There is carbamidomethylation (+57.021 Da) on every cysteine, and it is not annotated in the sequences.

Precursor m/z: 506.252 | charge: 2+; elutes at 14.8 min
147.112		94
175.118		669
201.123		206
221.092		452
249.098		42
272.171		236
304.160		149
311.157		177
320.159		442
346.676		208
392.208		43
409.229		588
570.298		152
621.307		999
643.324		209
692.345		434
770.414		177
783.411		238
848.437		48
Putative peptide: YGVAPDHPR
Estimated probability: 99%
Modified residues: none
Molecular formula: C45H66N14O13
Bonds covered: 7 of 8
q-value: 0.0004
Neutral mass: 1010.489 Da
Order not shown by the fragments: P5-D6
Interpreted peaks: 621.307 is y5, 175.118 is y1, 409.229 is y3, 221.092 is b2, 320.159 is b3, 692.345 is y6, 272.171 is y2, 346.676 is y6++, 311.157 is y5++, 848.437 is y8

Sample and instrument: Ancient dental calculus from individuals of the western Eurasian steppe, from the Eneolithic to the Late Bronze Age, was analysed by shotgun palaeoproteomics. The aim was to detect dietary milk proteins and their animal source, and to test whether dairying began at the start of the Early Bronze Age. Each run is one individual's calculus extract. Sample conditions: organism: Homo sapiens; material: dental calculus (ancient). Proteolytic enzyme: trypsin. Source instrument: Q Exactive HF.